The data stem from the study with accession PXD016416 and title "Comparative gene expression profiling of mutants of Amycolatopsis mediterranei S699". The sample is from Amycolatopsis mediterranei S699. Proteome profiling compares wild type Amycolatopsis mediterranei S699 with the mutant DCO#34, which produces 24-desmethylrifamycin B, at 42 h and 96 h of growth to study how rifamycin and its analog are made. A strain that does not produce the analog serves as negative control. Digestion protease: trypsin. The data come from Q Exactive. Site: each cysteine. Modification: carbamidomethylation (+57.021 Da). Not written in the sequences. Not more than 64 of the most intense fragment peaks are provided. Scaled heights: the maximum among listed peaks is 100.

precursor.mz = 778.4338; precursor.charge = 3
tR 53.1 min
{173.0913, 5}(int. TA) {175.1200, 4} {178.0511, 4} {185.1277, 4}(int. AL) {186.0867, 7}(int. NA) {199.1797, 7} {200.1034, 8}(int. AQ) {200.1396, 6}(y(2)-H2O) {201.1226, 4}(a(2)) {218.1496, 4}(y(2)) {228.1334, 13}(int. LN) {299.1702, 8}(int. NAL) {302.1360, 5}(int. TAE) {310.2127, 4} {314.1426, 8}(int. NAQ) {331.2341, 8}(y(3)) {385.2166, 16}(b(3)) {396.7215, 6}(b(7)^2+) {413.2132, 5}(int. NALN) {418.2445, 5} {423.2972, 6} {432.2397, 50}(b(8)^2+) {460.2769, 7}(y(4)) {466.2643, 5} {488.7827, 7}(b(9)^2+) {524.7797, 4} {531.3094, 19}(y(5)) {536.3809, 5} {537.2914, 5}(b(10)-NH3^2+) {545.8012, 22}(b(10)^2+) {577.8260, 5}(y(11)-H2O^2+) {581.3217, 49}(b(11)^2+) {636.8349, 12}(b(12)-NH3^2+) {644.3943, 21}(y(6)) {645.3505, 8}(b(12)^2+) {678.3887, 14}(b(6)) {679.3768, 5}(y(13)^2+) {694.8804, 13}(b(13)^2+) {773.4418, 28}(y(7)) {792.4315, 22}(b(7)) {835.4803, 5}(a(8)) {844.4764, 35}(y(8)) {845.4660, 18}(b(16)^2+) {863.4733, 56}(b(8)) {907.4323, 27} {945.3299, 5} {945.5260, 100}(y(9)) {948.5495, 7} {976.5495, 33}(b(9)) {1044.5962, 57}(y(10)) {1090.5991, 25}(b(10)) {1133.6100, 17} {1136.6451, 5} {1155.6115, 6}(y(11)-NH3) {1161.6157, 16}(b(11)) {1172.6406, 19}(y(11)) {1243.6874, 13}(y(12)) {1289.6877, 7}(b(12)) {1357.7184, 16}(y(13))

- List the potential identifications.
  * LDRPPVNALNAQVTAELAELAK (confidence 99%)

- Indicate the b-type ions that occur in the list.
  b3, b6, b7, b8, b9, b10, b11, b12, b13 and b16.

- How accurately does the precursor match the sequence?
  Theory gives m/z 778.4323; the error is then +1.9 ppm.

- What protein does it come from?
  enoyl-CoA hydratase (RAM_08195, A0A9R0NT39), residues 18 to 39.

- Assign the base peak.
  For m/z 945.5260, the assignment is y(9): the last 9 residues (TAELAELAK), charge 1+.